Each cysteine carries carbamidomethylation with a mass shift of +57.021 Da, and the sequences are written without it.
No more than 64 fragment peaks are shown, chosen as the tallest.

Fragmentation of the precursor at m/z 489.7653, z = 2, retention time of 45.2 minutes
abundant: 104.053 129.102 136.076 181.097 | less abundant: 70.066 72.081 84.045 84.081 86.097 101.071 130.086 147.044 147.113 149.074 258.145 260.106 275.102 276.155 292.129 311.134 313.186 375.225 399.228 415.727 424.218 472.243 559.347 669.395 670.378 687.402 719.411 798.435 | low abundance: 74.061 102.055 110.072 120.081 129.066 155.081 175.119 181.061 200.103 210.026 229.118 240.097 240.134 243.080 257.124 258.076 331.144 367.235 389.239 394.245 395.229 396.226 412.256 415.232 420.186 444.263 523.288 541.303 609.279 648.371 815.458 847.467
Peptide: YQQALVEK, 99%
Mods: none; Molecular formula: C44H71N11O14; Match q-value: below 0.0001; Precursor neutral mass: 977.516 Da
Matched peaks: V immonium (72.081) | E-18 immonium (84.045) | K-17 immonium (84.081) | L/I immonium (86.097) | Q immonium (101.071) | E immonium (102.055) | y1-18 (129.102) | y1-17 (130.086) | Y immonium (136.076) | y1 (147.113) | internal-QA (200.103) | internal-VE (229.118) | internal-QQ (257.124) | y2-18 (258.145) | b2-17 (275.102) | y2 (276.155) | b2 (292.129) | internal-QAL (313.186) | y3 (375.225) | y7-18^2 (399.228) | internal-QALV (412.256) | b3 (420.186) | y5 (559.347) | y6-18 (669.395) | y6-17 (670.378) | y6 (687.402) | y7-17 (798.435) | y7 (815.458)

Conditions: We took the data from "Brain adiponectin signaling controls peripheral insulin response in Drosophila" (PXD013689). Biological source: Drosophila melanogaster. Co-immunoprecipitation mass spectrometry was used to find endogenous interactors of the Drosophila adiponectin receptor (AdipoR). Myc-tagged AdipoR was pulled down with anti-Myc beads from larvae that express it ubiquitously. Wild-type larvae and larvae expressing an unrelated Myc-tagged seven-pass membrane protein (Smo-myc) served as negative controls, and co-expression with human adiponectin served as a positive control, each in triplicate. The sample: material: whole larvae lysate; extract: anti-Myc immunoprecipitation. The digesting enzyme was trypsin. These spectra were measured on Q Exactive.